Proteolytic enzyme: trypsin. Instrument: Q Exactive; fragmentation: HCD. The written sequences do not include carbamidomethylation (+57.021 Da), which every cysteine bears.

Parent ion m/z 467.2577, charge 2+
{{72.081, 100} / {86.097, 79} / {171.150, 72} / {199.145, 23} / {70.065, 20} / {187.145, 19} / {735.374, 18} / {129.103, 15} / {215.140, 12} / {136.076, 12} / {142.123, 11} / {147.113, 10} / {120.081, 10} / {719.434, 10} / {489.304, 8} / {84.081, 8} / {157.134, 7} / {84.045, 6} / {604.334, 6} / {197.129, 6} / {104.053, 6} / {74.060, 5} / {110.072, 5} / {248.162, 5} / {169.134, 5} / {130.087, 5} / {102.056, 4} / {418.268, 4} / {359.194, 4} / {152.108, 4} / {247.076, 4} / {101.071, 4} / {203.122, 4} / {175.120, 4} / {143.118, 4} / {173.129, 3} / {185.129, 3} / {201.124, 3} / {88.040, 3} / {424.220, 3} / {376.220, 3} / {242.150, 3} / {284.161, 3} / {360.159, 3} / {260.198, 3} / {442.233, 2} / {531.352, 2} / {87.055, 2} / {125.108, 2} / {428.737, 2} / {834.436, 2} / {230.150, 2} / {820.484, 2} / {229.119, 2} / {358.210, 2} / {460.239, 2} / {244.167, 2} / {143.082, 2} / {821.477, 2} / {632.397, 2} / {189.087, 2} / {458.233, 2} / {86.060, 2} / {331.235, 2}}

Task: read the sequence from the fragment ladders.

The neutral mass calculated from the precursor m/z 467.2577 and charge 2+ is 932.501 Da.

y-ion ladder, read starting at the C-terminus, from H2O plus a proton (19.018):
y1 147.113: +128.095 = K
y2 248.162: +101.049 = T
y3 376.220: +128.058 = Q
y4 489.304: +113.084 = L/I
y5 604.334: +115.030 = D
y6 735.374: +131.040 = M
y7 834.436: +99.062 = V
How far from the last y ion to MH+? 99.07 = V

The peptide matched here is VVMDLQTK; its mass is calculated as 932.500 Da. The mass differences alone cannot distinguish L from I.

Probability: 0.99
Peaks accounted for:
ion	m/z
immonium V	72.08
immonium T	74.06
immonium Q-17	84.05
immonium K-17	84.08
immonium L/I	86.10
immonium D	88.04
immonium Q	101.07
immonium M	104.05
y1-18	129.10
y1-17	130.09
y1	147.11
a2	171.15
b2	199.15
int. DL-28	201.12
int. DL	229.12
y2-18	230.15
int. LQ	242.15
int. MD	247.08
y2	248.16
y3-18	358.21
y3-17	359.19
int. MDL	360.16
y3	376.22
y4	489.30
y5	604.33
y6	735.37
y7	834.44